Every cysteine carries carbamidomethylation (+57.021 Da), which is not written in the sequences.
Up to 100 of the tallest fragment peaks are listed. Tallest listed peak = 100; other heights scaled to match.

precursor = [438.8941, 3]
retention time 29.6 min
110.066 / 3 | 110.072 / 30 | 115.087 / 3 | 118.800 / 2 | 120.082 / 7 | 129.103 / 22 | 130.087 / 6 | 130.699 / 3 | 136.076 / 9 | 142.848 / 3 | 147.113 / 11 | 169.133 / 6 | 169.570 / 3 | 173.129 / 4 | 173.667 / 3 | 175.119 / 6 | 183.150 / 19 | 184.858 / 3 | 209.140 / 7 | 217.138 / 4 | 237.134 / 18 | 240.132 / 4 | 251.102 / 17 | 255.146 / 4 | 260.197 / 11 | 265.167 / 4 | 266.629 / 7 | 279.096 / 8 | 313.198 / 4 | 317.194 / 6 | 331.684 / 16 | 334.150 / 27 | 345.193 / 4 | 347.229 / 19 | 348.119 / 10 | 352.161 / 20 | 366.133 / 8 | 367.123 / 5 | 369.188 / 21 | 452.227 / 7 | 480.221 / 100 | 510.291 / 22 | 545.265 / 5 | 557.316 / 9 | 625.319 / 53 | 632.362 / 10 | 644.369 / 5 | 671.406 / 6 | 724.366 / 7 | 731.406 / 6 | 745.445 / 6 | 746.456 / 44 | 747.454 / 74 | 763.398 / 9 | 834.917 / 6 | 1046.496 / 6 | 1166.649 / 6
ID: HVDQPIDYSLK
Probability: 99%
Not ruled out: n/a
Formula: C59H91N15O19
Calculated monoisotopic mass: 1313.6616 Da
Matched intensity: 52%
Bonds covered: 8 of 10
Species: Homo sapiens
Neutral mass: 1313.660 Da
Matched peaks: 110.066: b2-H2O++ | 110.072: imm H | 129.103: y1-H2O | 130.087: y1-NH3 | 136.076: imm Y | 147.113: y1 | 209.140: a2 | 237.134: b2 | 251.102: internal YS | 260.197: y2 | 279.096: internal DY | 334.150: b3-H2O | 347.229: y3 | 352.161: b3 | 452.227: a4 | 480.221: b4 | 510.291: y4 | 625.319: y5

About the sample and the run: Species sampled: Homo sapiens. Cleaved with trypsin. Precursor fragmentation: HCD.